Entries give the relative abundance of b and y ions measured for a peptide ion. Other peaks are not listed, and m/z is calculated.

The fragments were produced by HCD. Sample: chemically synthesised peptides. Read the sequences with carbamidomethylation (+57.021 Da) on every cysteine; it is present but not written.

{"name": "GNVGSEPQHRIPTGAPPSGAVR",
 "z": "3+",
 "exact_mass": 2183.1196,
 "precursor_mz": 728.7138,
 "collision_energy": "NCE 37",
 "x": [172.072, 175.119, 271.140, 293.669, 328.162, 342.195, 402.246, 415.194, 489.278, 505.275, 531.757, 586.331, 588.299, 639.867, 683.383, 708.397, 751.379, 754.421, 772.426, 811.442, 820.953, 885.474, 912.490, 920.458, 928.990, 957.501, 1007.035, 1009.543, 1062.508, 1122.627, 1430.714],
 "intensity": [61, 20, 6, 6, 2, 17, 2, 1, 4, 1, 5, 24, 2, 11, 39, 16, 3, 5, 5, 13, 100, 8, 8, 2, 18, 68, 9, 48, 3, 13, 1],
 "assignment": ["b2", "y1", "b3", "y6^2+", "b4", "y7^2+", "y4", "b5", "y5", "y11^2+", "b10^2+", "y6", "b11^2+", "y13^2+", "y7", "y14^2+", "b15^2+", "y8", "y15^2+", "y9", "y16^2+", "y17^2+", "y10", "b19^2+", "y18^2+", "y19^2+", "y20^2+", "y11", "b10", "y12", "b14"]}

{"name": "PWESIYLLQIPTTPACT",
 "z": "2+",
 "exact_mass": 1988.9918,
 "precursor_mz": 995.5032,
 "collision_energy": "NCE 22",
 "x": [280.096, 413.182, 448.186, 500.214, 549.234, 613.298, 747.334, 776.361, 860.418, 889.445, 988.477, 1002.529, 1101.561, 1130.588, 1214.645, 1243.672, 1377.708, 1441.773, 1542.820],
 "intensity": [4, 3, 29, 1, 4, 3, 100, 5, 19, 9, 11, 13, 6, 21, 2, 48, 2, 1, 4],
 "assignment": ["y2", "b3", "y4", "b4", "y5", "b5", "y7", "b6", "y8", "b7", "y9", "b8", "y10", "b9", "y11", "b10", "y12", "b12", "b13"]}

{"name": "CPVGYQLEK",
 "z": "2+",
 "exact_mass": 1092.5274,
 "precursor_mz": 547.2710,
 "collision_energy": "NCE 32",
 "x": [147.113, 258.091, 259.153, 276.155, 340.684, 357.159, 389.239, 414.181, 418.729, 467.256, 517.298, 577.244, 680.361, 705.302, 737.383, 818.387, 836.451, 933.504, 947.429],
 "intensity": [24, 13, 1, 14, 1, 53, 16, 6, 2, 44, 11, 6, 14, 10, 100, 5, 53, 20, 2],
 "assignment": ["y1", "b2", "y4^2+", "y2", "y5^2+", "b3", "y3", "b4", "y7^2+", "y8^2+", "y4", "b5", "y5", "b6", "y6", "b7", "y7", "y8", "b8"]}

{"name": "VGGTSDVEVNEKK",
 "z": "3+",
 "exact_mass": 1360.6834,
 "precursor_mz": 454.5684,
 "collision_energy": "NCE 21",
 "x": [147.113, 157.097, 214.119, 275.208, 309.184, 315.166, 373.706, 404.250, 423.240, 480.753, 517.225, 518.293, 524.269, 574.793, 603.304, 616.294, 617.362, 631.815, 745.336, 746.404, 845.473, 960.500, 1047.532],
 "intensity": [1, 6, 1, 2, 1, 1, 1, 1, 2, 1, 2, 2, 5, 4, 29, 1, 2, 100, 1, 3, 1, 1, 1],
 "assignment": ["y1", "b2", "b3", "y2", "y5^2+", "b4", "y6^2+", "y3", "y7^2+", "y8^2+", "b6", "y4", "y9^2+", "y10^2+", "y11^2+", "b7", "y5", "y12^2+", "b8", "y6", "y7", "y8", "y9"]}

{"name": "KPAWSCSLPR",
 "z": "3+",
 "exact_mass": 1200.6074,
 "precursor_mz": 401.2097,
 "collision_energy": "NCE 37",
 "x": [136.589, 175.119, 193.132, 226.155, 242.139, 272.172, 285.655, 297.192, 385.256, 472.288, 483.271, 570.303, 632.318, 719.350, 730.334, 817.366, 905.430],
 "intensity": [4, 66, 1, 11, 1, 100, 1, 12, 22, 81, 13, 11, 15, 4, 2, 3, 1],
 "assignment": ["y2^2+", "y1", "y3^2+", "b2", "b4^2+", "y2", "b5^2+", "b3", "y3", "y4", "b4", "b5", "y5", "y6", "b6", "b7", "y7"]}

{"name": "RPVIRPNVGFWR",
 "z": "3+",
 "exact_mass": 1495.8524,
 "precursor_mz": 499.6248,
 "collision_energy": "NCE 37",
 "x": [175.119, 254.161, 311.711, 353.230, 361.198, 417.259, 438.230, 466.314, 495.304, 508.267, 516.280, 565.288, 568.838, 572.822, 622.357, 661.878, 664.357, 670.883, 778.399, 833.510, 875.452],
 "intensity": [36, 3, 7, 14, 6, 5, 2, 14, 12, 8, 4, 33, 24, 11, 15, 8, 9, 100, 7, 3, 27],
 "assignment": ["y1", "b2", "b5^2+", "b3", "y2", "b7^2+", "y7^2+", "b4", "b9^2+", "y3", "y8^2+", "y4", "b10^2+", "y9^2+", "y10^2+", "b11^2+", "y5", "y11^2+", "y6", "b7", "y7"]}